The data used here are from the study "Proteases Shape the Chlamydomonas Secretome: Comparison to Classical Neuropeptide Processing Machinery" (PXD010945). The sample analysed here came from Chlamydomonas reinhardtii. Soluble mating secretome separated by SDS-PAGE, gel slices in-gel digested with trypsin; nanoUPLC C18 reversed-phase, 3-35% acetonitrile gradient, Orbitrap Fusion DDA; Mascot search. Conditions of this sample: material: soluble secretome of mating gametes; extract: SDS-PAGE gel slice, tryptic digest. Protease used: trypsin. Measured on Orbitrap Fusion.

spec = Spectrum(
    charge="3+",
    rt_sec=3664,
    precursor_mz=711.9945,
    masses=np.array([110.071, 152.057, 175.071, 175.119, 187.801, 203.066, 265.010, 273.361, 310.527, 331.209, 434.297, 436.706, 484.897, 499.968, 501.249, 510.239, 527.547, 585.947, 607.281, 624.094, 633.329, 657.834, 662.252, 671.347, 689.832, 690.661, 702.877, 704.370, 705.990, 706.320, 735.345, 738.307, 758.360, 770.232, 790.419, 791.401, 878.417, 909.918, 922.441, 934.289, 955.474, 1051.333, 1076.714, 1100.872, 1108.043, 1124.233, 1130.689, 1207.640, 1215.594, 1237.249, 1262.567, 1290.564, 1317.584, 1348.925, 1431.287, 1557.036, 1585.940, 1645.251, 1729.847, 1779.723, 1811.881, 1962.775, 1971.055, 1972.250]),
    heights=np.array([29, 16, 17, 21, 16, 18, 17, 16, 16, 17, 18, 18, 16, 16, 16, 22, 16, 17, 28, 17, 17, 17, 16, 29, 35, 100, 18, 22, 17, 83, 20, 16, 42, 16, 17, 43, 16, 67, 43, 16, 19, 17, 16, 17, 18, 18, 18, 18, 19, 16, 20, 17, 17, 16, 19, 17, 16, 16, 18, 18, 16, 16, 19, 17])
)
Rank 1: DSIDSTHYPVFHQM[Oxidation]EGVR, very high
PTMs: oxidation on M14 | Theoretical neutral mass: 2132.9586 Da | Mass error: +1.5 ppm | Explained intensity: 45% | Backbone bonds with an ion: 11 of 17 | Source protein: phenylalanine--tRNA ligase (CHLRE_02g079600v5, A0A2K3E0H7) | Position in protein: 192-209 | Species: Chlamydomonas reinhardtii
Ions assigned: y1 at 175.119; y3 at 331.209; y5 at 607.281; y6 at 735.345; y7²⁺ at 436.706; y8²⁺ at 510.239; y10 at 1215.594; y11²⁺ at 689.832; y12²⁺ at 758.360; y15²⁺ at 909.918; b2 at 203.066; b11 at 1262.567; y6-CH4SO at 671.347; y8-CH4SO at 955.474; y11-CH4SO²⁺ at 657.834; b7-H2O at 738.307; a2 at 175.071; precursor-CH4SO³⁺ at 690.661; precursor-H2O³⁺ at 705.990; precursor-NH3³⁺ at 706.320; imm. H at 110.071